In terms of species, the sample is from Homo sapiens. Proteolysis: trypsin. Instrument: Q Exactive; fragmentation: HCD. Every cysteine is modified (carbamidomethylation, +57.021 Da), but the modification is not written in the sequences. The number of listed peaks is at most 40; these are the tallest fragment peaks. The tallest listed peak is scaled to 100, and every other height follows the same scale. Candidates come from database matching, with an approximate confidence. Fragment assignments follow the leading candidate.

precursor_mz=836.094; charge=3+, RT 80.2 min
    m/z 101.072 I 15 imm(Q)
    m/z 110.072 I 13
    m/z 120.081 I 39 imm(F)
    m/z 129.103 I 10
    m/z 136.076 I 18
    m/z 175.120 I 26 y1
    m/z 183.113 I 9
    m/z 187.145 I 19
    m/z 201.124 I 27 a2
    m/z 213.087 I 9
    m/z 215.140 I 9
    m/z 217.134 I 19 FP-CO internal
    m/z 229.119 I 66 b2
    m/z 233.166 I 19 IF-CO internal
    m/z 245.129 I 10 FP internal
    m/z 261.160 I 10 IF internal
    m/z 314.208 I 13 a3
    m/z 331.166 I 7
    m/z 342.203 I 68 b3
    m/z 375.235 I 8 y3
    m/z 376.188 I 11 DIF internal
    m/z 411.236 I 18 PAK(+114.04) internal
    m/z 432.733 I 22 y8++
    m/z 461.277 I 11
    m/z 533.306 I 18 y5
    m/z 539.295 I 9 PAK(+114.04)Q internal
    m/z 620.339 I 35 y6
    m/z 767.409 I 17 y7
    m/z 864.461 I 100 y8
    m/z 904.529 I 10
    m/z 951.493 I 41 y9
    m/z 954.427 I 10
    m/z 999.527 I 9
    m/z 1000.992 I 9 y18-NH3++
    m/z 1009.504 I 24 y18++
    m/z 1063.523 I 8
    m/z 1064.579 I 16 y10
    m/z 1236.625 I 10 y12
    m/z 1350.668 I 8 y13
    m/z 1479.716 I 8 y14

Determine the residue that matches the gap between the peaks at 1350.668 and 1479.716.
The gap comes to 129.048. The residue that fits is glutamate (E), residue mass 129.043.

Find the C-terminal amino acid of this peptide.
R, arginine.

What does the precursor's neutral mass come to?
Evaluating 3 × (m/z − 1.00728) gives 2505.260 Da.

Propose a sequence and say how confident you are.
IDIFPAK(+114.04)QENGDLSPFSGTSLR
P(correct): 99%

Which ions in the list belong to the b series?
b2 and b3.

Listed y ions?
y1, y3, y5, y6, y7, y8, y9, y10, y12, y13, y14 and y18.

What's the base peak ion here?
Ion y8 is the peak at m/z 864.461: the last 8 residues (PFSGTSLR), charge 1+.

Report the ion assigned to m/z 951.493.
m/z 951.493 is due to y9, that is, the last 9 residues (SPFSGTSLR), charge 1+.